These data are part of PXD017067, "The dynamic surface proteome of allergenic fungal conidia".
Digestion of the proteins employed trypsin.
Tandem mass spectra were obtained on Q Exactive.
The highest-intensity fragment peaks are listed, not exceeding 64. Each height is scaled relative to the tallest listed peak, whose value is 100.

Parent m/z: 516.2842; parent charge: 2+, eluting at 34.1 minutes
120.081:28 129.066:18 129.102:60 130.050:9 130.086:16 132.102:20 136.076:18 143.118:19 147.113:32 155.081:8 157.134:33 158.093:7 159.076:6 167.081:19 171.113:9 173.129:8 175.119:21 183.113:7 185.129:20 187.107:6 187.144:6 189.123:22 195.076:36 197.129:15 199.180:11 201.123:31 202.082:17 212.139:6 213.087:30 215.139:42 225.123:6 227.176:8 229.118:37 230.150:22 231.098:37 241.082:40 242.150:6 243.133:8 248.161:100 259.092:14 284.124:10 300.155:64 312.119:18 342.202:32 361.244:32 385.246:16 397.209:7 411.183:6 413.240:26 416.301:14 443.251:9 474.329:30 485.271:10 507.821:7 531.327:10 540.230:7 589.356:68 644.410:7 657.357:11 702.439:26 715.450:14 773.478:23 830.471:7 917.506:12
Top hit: EEALDLITK (99%)
Mods: none
Molecular formula: C45H78N10O17
Calculated monoisotopic mass: 1030.5546 Da
Mass error: -0.8 ppm
Intensity explained: 50%
Protein match: Enolase (ENO, Q9HDT3)
Neutral mass: 1030.554 Da
Residues the ladder does not order: none
Matched peaks: y(1)-H2O 129.102, y(1)-NH3 130.086, y(1) 147.113, y(2)-H2O 230.150, a(2) 231.098, b(2)-H2O 241.082, y(2) 248.161, b(2) 259.092, internal-ALD 300.155, b(3)-H2O 312.119, internal-LDL 342.202, y(3) 361.244, internal-ALDL 413.240, y(8)-NH3++ 443.251, y(4) 474.329, b(5)-H2O 540.230, y(5) 589.356, y(6) 702.439, y(7) 773.478